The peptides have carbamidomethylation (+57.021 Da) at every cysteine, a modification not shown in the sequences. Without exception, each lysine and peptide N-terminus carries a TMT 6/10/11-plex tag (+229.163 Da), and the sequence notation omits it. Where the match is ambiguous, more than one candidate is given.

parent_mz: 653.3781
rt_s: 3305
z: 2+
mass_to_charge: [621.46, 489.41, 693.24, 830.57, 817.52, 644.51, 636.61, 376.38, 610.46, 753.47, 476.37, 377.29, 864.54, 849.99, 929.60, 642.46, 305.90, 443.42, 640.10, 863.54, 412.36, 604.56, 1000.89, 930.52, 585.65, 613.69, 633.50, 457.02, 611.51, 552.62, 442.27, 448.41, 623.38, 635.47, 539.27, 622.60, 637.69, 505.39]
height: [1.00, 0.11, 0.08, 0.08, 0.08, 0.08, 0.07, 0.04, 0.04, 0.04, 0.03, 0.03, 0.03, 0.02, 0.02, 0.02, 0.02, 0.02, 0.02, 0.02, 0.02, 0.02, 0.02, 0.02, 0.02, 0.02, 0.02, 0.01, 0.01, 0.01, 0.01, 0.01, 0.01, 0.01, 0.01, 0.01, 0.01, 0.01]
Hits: {"M[+15.9949]VPEDIK": 0.80}
Observed mass: 1304.742 Da
Fragment ions: 376.38 y(1); 377.29 b(1); 476.37 b(2); 489.41 y(2); 644.51 prec-H2O^2+; 817.52 b(5); 830.57 y(5); 929.60 y(6)

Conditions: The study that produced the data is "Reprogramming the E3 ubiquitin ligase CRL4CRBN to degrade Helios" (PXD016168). Taxon: Homo sapiens. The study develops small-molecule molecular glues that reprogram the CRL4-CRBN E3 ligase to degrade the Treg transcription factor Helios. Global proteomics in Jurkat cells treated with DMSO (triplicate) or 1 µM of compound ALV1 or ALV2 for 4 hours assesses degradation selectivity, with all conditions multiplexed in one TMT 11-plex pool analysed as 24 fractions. Conditions of this sample: run type: fraction series; strain: Jurkat; material: cells; health: T-cell acute lymphoblastic leukemia cell line; time: 4 hours; tmt channels: vehicle (DMSO) x3, ALV1 1 µM, ALV2 1 µM; fraction: 14. Proteins were subjected to digestion with trypsin. The instrument was Orbitrap Fusion Lumos, and the fragmentation method was CID. Fragment masses are of low resolution, good to about 0.5 m/z.